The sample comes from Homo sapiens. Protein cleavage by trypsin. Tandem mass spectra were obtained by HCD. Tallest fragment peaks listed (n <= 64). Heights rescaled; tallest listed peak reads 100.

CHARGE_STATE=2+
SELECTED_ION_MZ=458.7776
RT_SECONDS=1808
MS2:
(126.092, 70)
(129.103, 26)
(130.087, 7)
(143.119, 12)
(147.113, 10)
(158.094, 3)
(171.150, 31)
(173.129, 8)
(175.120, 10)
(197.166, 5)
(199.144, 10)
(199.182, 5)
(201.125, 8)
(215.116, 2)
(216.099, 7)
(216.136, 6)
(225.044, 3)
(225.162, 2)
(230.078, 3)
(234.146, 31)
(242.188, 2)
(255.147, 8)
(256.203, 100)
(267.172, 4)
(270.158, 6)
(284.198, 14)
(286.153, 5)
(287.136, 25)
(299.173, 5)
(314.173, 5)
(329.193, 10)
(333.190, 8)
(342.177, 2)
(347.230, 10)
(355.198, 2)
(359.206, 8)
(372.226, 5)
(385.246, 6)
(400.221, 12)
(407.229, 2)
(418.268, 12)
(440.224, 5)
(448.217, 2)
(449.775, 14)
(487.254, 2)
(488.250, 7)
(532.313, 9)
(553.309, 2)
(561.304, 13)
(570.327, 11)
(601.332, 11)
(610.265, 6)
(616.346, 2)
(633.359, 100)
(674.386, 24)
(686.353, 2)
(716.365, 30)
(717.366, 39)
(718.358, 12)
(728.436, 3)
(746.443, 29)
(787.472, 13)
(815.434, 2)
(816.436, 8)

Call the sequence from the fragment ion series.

For the precursor at m/z 458.7776 in charge state 2+, the neutral mass is 915.541 Da.

The y series goes from the C-terminus, and its starting value is water plus a proton (19.018):
y1 147.113: +128.095 = K
y2 234.146: +87.033 = S
y3 347.230: +113.084 = L/I
y4 418.268: +71.038 = A
y5 532.313: +114.045 = N
y6 633.359: +101.046 = T
y7 746.443: +113.084 = L/I
MH+ exceeds the last y ion by 170.10, corresponding to possibly A + V, or G + L/I

b ladder, read from the N-terminal end, beginning with a proton (1.007):
b(n) 284.198: +283.191 = unidentified residues
b(n) 385.246: +101.048 = T
b(n) 570.327: +185.081 = possibly A + N, or G + Q
End of the b ladder to MH+ - H2O: 328.21 = unidentified residues

Partial sequence: [170.10 Da]LTNALSK. Mass does not tell L from I, so L stands for either.

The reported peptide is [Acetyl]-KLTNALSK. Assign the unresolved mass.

170.10 Da is [Acetyl]-K, whose residues add up to 170.106.
Whole peptide: calculated 915.539 Da, measured 915.541.

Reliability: 0.95
Peak labels: a2 (256.203), y6 (633.359), y2 (234.146), y7 (746.443), y1-18 (129.103), internal-TNA (287.136), parent-18^2 (449.775), b2 (284.198), y4 (418.268), internal-LTNA (400.221), a1 (143.119), b5 (570.327), y1 (147.113), y3 (347.230), y5 (532.313), y4-17^2 (201.125), y1-17 (130.087), internal-TN (216.099), y2-18 (216.136), b3 (385.246), internal-NAL (299.173), b2-17 (267.172), y7-18 (728.436)